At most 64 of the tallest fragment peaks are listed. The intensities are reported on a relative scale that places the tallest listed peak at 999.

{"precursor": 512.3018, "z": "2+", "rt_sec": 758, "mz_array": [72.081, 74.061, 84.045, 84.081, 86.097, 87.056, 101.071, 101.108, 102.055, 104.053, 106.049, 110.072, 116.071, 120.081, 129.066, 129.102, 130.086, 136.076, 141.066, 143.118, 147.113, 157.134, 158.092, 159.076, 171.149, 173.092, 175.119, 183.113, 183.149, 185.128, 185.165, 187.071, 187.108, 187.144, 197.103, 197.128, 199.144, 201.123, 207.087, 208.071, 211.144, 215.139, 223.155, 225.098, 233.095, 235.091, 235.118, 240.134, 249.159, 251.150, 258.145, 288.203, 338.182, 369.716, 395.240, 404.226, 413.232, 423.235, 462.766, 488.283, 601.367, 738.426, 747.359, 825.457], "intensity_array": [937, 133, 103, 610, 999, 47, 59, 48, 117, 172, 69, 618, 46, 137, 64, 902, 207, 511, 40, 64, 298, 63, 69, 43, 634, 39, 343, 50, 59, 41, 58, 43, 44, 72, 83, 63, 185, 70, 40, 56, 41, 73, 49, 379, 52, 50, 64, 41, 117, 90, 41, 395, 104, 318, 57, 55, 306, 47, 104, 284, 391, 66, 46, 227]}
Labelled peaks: y1 (175.119), y2 (288.203), y4 (488.283), y5 (601.367), y6 (738.426), y6^2 (369.716), y7 (825.457), y7^2 (413.232), y8^2 (462.766), b2 (199.144), b4 (423.235), y1-NH3 (158.092), y7-H2O^2 (404.226), a2 (171.149), a4 (395.240), LA-CO internal (157.134), LA internal (185.128), VS internal (187.108), SH-CO internal (197.103), SH-H2O internal (207.087), HL-CO internal (223.155), SH internal (225.098), HL internal (251.150), SHL internal (338.182), imm. V (72.081), imm. E-H2O (84.045), imm. L/I (86.097), imm. E (102.055), imm. H (110.072)
Suggested sequence: VVSHLAEIR - 99%
Molecular formula: C45H78N14O13 | Precursor error: +1.7 ppm | Share of listed intensity explained: 61% | Cleavages seen: 7 of 8 | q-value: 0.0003 | Measured neutral mass: 1022.589 Da | Residues whose order the peaks leave open: A6-E7

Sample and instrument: The digest was prepared with trypsin. Peptides were fragmented with HCD and the spectra were recorded on Q Exactive.